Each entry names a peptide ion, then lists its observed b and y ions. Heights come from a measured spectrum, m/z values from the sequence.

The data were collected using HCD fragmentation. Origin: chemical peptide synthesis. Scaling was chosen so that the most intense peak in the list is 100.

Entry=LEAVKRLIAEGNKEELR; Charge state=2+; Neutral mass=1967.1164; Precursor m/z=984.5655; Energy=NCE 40
#m/z|height|ion
175.12|81|y1
243.13|100|b2
288.20|88|y2
314.17|86|b3
413.24|8|b4
417.25|27|y3
546.29|9|y4
590.86|3|b11++
674.38|11|y5
697.44|19|b6
711.92|4|b13++
714.40|5|y12++
776.45|10|b14++
778.45|5|y13++
788.43|4|y6
810.52|6|b7
827.98|2|y14++
840.97|10|b15++
845.45|37|y7
863.50|35|y15++
897.51|3|b16++
923.60|10|b8
974.49|12|y8
994.64|6|b9
1045.53|36|y9
1123.68|17|b10
1158.61|29|y10
1180.70|8|b11
1271.70|33|y11
1294.75|12|b12
1422.84|5|b13
1551.89|6|b14
1680.93|9|b15
$$$$

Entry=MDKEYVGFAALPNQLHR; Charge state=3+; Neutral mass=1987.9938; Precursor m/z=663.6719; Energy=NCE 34
#m/z|height|ion
175.12|18|y1
247.07|1|b2
312.18|5|y2
334.19|1|y5++
375.17|1|b3
382.71|24|y6++
425.26|4|y3
439.25|4|y7++
485.72|3|b8++
504.21|4|b4
521.24|3|b9++
553.32|5|y4
667.36|10|y5
764.42|100|y6
766.34|3|b6
823.37|7|b7
877.50|9|y7
948.54|9|y8
970.43|4|b8
1019.57|5|y9
1041.47|5|b9
1112.51|7|b10
$$$$

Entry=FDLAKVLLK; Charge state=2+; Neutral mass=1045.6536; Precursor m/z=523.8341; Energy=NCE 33
#m/z|height|ion
147.11|85|y1
260.20|43|y2
263.10|94|b2
300.73|4|y5++
336.24|4|y6++
373.28|31|y3
376.19|33|b3
392.79|68|y7++
447.22|14|b4
450.30|53|y8++
472.35|36|y4
575.32|11|b5
600.44|48|y5
671.48|100|y6
674.39|33|b6
784.57|66|y7
787.47|43|b7
899.59|55|y8
$$$$

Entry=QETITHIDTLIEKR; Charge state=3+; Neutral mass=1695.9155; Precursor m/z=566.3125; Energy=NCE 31
#m/z|height|ion
175.12|34|y1
258.11|11|b2
273.17|15|y4++
303.21|52|y2
329.72|10|y5++
355.68|3|b6++
380.24|20|y6++
432.26|49|y3
437.75|6|y7++
494.30|16|y8++
545.34|77|y4
562.82|54|y9++
613.35|100|y10++
658.42|21|y5
669.89|23|y11++
710.35|5|b6
720.41|76|y12++
759.47|33|y6
784.94|17|y13++
874.50|69|y7
987.58|32|y8
1124.64|4|y9
1225.69|3|y10
$$$$

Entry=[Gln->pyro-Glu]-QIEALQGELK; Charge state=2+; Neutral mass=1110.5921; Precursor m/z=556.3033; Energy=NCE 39
#m/z|height|ion
147.11|57|y1
225.12|68|b2
260.20|55|y2
354.17|100|b3
389.24|7|y3
425.20|31|b4
446.26|76|y4
574.32|40|y5
687.40|45|y6
758.44|27|y7
887.48|6|y8
$$$$

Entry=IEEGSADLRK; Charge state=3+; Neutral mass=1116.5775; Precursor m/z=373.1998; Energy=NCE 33
#m/z|height|ion
147.11|10|y1
208.65|10|y3++
243.13|13|b2
266.17|5|y4++
301.68|17|y5++
303.21|16|y2
345.20|19|y6++
373.71|23|y7++
416.30|100|y3
438.23|3|y8++
531.32|50|y4
602.36|30|y5
689.39|14|y6
746.42|41|y7
875.46|3|y8
$$$$

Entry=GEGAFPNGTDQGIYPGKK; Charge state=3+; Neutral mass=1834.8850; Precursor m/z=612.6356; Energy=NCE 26
#m/z|height|ion
147.11|2|y1
187.07|19|b2
244.09|13|b3
315.13|9|b4
429.28|11|y4
445.76|1|y8++
462.20|5|b5
582.31|2|y11++
592.35|8|y5
639.33|4|y12++
687.85|100|y13++
705.43|1|y6
761.39|45|y14++
796.91|6|y15++
825.42|55|y16++
890.51|4|y8
1005.54|2|y9
1163.61|2|y11
1374.70|1|y13
$$$$

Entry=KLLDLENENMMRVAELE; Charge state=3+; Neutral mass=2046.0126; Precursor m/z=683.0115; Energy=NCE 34
#m/z|height|ion
148.06|100|y1
242.19|10|b2
261.14|40|y2
355.27|11|b3
470.30|13|b4
583.38|9|b5
712.42|14|b6
716.39|7|y6
744.37|19|b12++
793.91|12|b13++
826.47|6|b7
829.42|27|b14++
847.43|16|y7
893.94|61|b15++
950.49|4|b16++
955.51|7|b8
978.47|8|y8
1069.55|5|b9
1092.52|9|y9
$$$$

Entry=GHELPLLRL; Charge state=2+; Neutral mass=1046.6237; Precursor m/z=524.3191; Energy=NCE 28
#m/z|height|ion
195.09|81|b2
288.20|3|y2
324.13|72|b3
401.29|2|y3
437.21|32|b4
458.77|6|b8++
495.81|16|y8++
514.37|2|y4
534.27|1|b5
611.42|100|y5
647.35|2|b6
724.51|48|y6
760.44|2|b7
853.55|87|y7
$$$$